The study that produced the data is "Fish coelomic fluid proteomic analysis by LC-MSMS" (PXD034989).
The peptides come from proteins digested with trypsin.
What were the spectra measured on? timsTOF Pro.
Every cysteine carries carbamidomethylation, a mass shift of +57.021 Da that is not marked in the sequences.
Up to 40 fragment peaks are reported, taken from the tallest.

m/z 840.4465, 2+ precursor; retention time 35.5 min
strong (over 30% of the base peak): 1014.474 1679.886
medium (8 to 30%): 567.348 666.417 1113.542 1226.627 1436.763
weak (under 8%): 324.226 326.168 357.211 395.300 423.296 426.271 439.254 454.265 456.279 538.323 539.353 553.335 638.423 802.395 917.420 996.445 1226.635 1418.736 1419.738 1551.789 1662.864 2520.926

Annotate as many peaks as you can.
| m/z | ion |
|---|---|
| 802.395 | y6 |
| 917.420 | y7 +D |
| 1014.474 | y8 +P |
| 1113.542 | y9 +V |
| 1226.627 | y10 +I |
| 1436.763 | y12 +PI |
| 1551.789 | y13 +D |
| 454.265 | b4 |
| 567.348 | b5 +I |
| 666.417 | b6 +V |
| 1419.738 | y12-17 |
| 426.271 | a4 |
| 539.353 | a5 |
| 638.423 | a6 |
| 1679.886 | parent |
| 324.226 | internal PII |
| 326.168 | internal DPI |
| 423.296 | internal PIIV |
| 439.254 | internal DPII |

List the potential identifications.
KDPIIVPDNNYVHR (confidence 99%)

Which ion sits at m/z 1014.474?
That's y8 at m/z 1014.474, in other words the last 8 residues (PDNNYVHR), charge 1+.

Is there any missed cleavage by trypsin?
Yes; the enzyme missed 1, after K1.

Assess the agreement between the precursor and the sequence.
Against the calculated m/z of 840.4468, the error is -0.4 ppm.